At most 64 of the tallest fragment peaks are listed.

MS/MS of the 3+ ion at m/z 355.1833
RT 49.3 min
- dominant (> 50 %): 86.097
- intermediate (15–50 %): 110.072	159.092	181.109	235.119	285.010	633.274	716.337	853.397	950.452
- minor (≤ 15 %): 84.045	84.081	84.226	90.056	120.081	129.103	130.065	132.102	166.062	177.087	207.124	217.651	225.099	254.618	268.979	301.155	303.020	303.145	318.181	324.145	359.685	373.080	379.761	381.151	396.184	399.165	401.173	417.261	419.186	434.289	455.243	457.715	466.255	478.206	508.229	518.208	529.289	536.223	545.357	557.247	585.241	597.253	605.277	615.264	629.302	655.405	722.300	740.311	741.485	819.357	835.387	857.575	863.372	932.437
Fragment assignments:
* 132.102 = y1
* 318.181 = y2
* 455.243 = y3
* 629.302 = y5
* 716.337 = y6
* 853.397 = y7
* 950.452 = y8
* 932.437 = b8
* 835.387 = y7-H2O
* 457.715 = b8-H2O 2+
* 207.124 = internal PH-CO
* 225.099 = internal HS
* 235.119 = internal PH
* 324.145 = internal HW
* 399.165 = internal HSSS
* 633.274 = internal PHSSSH
* 86.097 = Imm-L/I
* 110.072 = Imm-H
* 159.092 = Imm-W
Best hit: LPHSSSHWL
ID confidence: firm, 99%
Not ruled out: none
Precursor error: +3.2 ppm; Explained intensity: 60%; Cleavages seen: 7 of 8; Protein: Melanocyte protein PMEL (PMEL, P40967); Location: 630-638; Organism: Homo sapiens; Precursor neutral mass: 1062.528 Da; Order taken from the database: none

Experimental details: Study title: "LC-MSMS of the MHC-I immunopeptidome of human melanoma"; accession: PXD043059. In terms of species, the sample is from Homo sapiens. Experimental condition: extract: MHC class I immunoprecipitated peptides. Digestion: none; peptides measured without protease treatment. Instrument: orbitrap.